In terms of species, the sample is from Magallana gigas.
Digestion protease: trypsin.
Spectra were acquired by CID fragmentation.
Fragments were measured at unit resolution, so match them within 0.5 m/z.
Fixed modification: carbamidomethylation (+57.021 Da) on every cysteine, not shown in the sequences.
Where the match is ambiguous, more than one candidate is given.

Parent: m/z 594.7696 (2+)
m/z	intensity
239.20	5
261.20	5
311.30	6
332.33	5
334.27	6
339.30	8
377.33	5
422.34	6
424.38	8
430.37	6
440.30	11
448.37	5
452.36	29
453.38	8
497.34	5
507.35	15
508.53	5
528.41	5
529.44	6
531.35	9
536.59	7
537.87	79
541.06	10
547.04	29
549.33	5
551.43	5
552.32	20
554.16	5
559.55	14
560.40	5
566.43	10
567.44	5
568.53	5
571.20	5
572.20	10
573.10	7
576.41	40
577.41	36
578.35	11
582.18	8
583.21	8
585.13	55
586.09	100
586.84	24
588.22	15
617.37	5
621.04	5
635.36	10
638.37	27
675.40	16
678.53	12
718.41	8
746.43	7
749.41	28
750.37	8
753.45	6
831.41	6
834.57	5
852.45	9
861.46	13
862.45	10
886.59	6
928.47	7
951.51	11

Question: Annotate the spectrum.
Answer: 261.20 (y2+), 507.35 (y4+), 635.36 (y5+), 749.41 (y6+), 862.45 (y7+), 537.87 (y9++), 566.43 (y10++), 440.30 (b5+), 928.47 (b9+), 617.37 (y5-H2O+), 422.34 (b5-H2O+), 586.09 (parent-H2O++), 508.53 (y4+ isotope), 750.37 (y6+ isotope)

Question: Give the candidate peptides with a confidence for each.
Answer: GGPDLNQDMNK (almost certain, 99%)